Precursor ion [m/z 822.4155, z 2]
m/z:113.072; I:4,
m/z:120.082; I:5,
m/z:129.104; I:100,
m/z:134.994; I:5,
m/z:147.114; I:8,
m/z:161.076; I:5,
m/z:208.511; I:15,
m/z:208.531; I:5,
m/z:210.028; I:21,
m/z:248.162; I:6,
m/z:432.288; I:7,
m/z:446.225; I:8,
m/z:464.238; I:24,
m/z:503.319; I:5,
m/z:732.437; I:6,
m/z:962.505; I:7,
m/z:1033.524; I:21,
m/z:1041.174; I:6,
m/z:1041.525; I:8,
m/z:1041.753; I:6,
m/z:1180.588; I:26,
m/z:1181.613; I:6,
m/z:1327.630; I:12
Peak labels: 147.114 [y1] | 248.162 [y2] | 432.288 [y4] | 503.319 [y5] | 732.437 [y7] | 962.505 [y9] | 1033.524 [y10] | 1180.588 [y11] | 1327.630 [y12] | 464.238 [b4] | 129.104 [y1-H2O] | 446.225 [b4-H2O] | 161.076 [a2] | 120.082 [imm. F]
Top candidate: GMKFFADDTQAALTK [very likely]
Mods: none; Monoisotopic mass: 1642.8025 Da; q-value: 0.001; Protein's organism: Homo sapiens; Order taken from the database: G1-K3, T9-Q10, A12-L13

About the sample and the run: Species: Homo sapiens. Sample details: strain: HEK293; material: immunoprecipitated Myc-VASP gel band; genotype: overexpression of Myc-tagged human VASP; treatment: MG-132; dose: 10 µM; time: 1 h; extract: Myc immunoprecipitation. Proteins were proteolysed with trypsin. Run on Q Exactive HF, fragmented with HCD.